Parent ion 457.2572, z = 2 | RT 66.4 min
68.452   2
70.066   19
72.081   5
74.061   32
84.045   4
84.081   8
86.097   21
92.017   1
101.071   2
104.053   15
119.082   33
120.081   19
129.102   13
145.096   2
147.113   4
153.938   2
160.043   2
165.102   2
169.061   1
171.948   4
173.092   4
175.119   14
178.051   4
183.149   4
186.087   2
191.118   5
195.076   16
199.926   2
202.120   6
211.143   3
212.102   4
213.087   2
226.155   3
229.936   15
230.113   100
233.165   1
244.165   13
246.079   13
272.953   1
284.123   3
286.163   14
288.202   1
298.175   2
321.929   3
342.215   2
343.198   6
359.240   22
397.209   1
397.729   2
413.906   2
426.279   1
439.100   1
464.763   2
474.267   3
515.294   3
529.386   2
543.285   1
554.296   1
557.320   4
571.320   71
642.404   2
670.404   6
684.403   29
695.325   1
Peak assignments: 175.119 y(1)+ +R, 288.202 y(2)+ +L, 359.240 y(3)+ +A, 474.267 y(4)+ +D, 571.320 y(5)+ +P, 286.163 y(5)++, 684.403 y(6)+ +L, 230.113 b(2)+ +TQ, 343.198 b(3)+ +L, 342.215 y(3)-NH3+, 554.296 y(5)-NH3+, 397.729 y(7)-H2O++, 212.102 b(2)-H2O+, 213.087 b(2)-NH3+, 74.061 a(1)+, 202.120 a(2)+, 183.149 internal LP-CO, 211.143 internal LP, 284.123 internal PDA, 397.209 internal LPDA, 70.066 imm P, 84.045 imm Q-NH3, 86.097 imm L/I, 101.071 imm Q
Plausible peptides:
- TQLPDALR, probability 99%
Theoretical neutral mass: 912.5029 Da
Mass error: -3.3 ppm
Intensity explained: 62%
Backbone bonds with an ion: 6 of 7
Protein's organism: Pseudomonas aeruginosa
Residues the ladder does not order: T1-Q2

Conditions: The sample originates from Pseudomonas aeruginosa PAO1. Experimental condition: strain: PAO1; material: cell lysate; medium: iron-starvation medium. The proteins underwent trypsin digestion. Spectra from Q Exactive.